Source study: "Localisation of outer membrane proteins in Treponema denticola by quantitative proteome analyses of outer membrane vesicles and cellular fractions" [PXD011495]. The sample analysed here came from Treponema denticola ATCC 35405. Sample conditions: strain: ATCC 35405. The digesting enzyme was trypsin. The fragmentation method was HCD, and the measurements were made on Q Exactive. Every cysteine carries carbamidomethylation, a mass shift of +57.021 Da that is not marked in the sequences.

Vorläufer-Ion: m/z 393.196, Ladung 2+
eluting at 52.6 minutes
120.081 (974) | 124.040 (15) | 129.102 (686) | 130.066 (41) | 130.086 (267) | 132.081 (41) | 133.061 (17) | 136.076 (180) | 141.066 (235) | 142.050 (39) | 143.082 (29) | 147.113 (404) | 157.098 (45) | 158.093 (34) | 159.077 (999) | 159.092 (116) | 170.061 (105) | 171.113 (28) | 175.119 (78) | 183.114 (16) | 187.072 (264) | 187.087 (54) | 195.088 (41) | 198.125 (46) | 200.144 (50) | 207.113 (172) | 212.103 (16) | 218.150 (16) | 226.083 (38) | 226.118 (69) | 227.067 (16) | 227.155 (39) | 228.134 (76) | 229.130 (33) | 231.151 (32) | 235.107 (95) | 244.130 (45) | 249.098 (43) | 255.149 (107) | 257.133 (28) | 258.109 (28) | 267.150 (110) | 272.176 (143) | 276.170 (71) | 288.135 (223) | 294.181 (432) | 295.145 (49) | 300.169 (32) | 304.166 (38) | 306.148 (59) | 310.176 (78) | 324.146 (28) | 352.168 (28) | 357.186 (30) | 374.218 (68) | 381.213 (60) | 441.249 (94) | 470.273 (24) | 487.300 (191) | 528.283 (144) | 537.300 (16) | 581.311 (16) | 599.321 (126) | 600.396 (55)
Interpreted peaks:
ion	m/z
y1	147.113
y2	294.181
y3	441.249
y4	528.283
y5	599.321
b2	187.072
b3	258.109
y1-H2O	129.102
y1-NH3	130.086
y2-H2O	276.170
y5-H2O	581.311
a2	159.077
int AA	143.082
int SF-CO	207.113
int SF	235.107
int FF-CO	267.150
int ASF-H2O	288.135
int FF	295.145
int ASF	306.148
F immonium	120.081
Top hit: DAASFFK
Confidence: almost certain
PTMs: none
Molecular formula: C37H52N8O11
Theoretical neutral mass: 784.3756 Da
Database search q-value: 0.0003
Protein: OmpA family protein (TDE_2028, Q73L37)
Position in protein: 380-386
Species: Treponema denticola
Precursor neutral mass: 784.377 Da